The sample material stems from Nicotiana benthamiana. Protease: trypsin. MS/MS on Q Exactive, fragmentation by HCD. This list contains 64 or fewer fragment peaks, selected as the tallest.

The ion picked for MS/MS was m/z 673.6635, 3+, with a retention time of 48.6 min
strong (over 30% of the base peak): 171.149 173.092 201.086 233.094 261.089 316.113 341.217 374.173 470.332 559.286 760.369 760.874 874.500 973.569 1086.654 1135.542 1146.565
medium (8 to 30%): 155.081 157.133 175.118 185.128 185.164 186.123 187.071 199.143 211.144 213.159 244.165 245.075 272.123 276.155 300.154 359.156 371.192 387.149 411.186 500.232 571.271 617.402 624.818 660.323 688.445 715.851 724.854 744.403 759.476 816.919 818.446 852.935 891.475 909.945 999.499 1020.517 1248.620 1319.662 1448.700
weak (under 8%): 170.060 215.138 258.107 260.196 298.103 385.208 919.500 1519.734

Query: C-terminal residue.
Lysine, i.e. K.

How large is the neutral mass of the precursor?
(m/z − 1.00728) × 3 = 2017.969 Da.

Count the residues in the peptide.
It has 18 residues.

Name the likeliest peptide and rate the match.
1) AEDALAEALDEFGKPWEK (0.99)

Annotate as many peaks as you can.
a_2	173.092
b_2	201.086
int(AEA)	272.123
y_2	276.155
b_3-H2O	298.103
int(DAL)	300.154
b_3	316.113
a_4	359.156
int(DALA)	371.192
int(ALAE)	385.208
b_4	387.149
b_5	500.232
y_4	559.286
b_6	571.271
y_10(2+)	624.818
y_12-H2O(2+)	715.851
y_12(2+)	724.854
y_6	744.403
y_13(2+)	760.369
y_13(2+)+i	760.874
y_14(2+)	816.919
y_7	891.475
y_16(2+)	909.945
y_8	1020.517
y_9	1135.542
y_10	1248.620
y_11	1319.662
y_12	1448.700
y_13	1519.734
Likely co-fragmented peptide: MELVDAAFPLLK [z=2] - y_2 260.196, b_2 261.089, b_3 374.173, y_4 470.332, y_5 617.402, y_7 759.476, y_8 874.500, y_9 973.569, y_10 1086.654